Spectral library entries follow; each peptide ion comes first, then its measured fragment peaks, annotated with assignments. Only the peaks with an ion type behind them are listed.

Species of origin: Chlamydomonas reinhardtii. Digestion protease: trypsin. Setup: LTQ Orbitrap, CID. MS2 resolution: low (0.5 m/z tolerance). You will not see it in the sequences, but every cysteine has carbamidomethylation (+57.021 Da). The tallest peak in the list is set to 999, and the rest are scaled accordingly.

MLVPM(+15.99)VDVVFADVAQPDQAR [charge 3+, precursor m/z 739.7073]
245.2 30 b2
344.2 82 b3
374.3 22 y3
574.5 110 b10²⁺
586.3 999 y5
587.3 249 y5 isotope
588.3 38 b5
609.7 113 b11²⁺ or y11²⁺
667.5 214 b12²⁺
687.3 75 b6
697.4 23 y6-NH3
714.4 405 y6
715.4 115 y6 isotope
717.1 486 b13²⁺
752.6 250 b14²⁺
768.5 32 y7-NH3
785.4 363 y7
786.5 130 y7 isotope
802.4 27 b7
816.4 40 b15²⁺
884.6 30 y8
901.5 85 b8
902.5 37 b8 isotope
937.7 293 y17²⁺
999.6 63 y9
1000.6 319 b9
1001.6 120 b9 isotope
1147.7 42 b10
1148.7 30 b10 isotope
1218.8 53 b11
1219.8 30 b11 isotope
1333.8 196 b12
1334.7 110 b12 isotope
1503.9 26 b14
Estimated probability: 98%